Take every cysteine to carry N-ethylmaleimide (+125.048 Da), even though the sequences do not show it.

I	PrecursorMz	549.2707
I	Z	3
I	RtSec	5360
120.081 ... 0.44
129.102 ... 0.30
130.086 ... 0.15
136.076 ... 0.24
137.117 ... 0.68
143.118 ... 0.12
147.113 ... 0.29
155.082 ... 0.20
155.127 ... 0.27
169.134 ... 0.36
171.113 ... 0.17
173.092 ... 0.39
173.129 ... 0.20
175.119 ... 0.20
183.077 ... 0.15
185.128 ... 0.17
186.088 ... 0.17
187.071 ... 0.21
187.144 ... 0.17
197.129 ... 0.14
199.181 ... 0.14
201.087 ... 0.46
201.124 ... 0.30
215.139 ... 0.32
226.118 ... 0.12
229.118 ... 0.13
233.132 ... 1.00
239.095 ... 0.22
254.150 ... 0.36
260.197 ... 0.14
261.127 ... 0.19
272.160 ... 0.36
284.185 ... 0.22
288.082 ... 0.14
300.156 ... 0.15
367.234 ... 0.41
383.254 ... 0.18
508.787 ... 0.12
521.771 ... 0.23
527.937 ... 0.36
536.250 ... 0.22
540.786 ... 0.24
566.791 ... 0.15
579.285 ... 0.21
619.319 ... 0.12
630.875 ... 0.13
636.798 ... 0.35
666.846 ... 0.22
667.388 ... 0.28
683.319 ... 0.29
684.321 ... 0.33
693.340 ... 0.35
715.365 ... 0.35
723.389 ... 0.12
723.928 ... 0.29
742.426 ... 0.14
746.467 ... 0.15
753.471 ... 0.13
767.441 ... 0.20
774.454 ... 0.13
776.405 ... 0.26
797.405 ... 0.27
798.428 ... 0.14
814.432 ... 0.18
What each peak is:
147.113 y1 +K
260.197 y2 +L
742.426 y6
521.771 y10(2+)
579.285 y11(2+) +D
636.798 y12(2+) +D
693.340 y13(2+) +L
261.127 b2 +M(+15.99)I
129.102 y1-H2O
130.086 y1-NH3
197.129 b2-CH4SO
233.132 a2
527.937 p-CH4SO(3+)
288.082 int. DDG
Sequences that fit:
1. M(+15.99)ILDDGGDATHLMLK (prob. 99%)
Modified residues: oxidation on M1
Chemical formula: C69H116N18O24S2
Share of listed intensity explained: 25%
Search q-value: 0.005
Source protein: Adenosylhomocysteinase-like 1 (AhcyL1, Q9VZX9)
Location: 216-230
Observed mass: 1644.790 Da

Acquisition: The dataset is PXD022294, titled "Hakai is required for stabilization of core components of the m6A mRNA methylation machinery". The sample was sourced from Drosophila melanogaster. Experimental condition: strain: S2R+; material: cells; silac mix: Hakai knockdown (heavy) vs lacZ control knockdown (light), forward. Protease used: trypsin. The measurements used Q Exactive Plus as the mass spectrometer and HCD for fragmentation.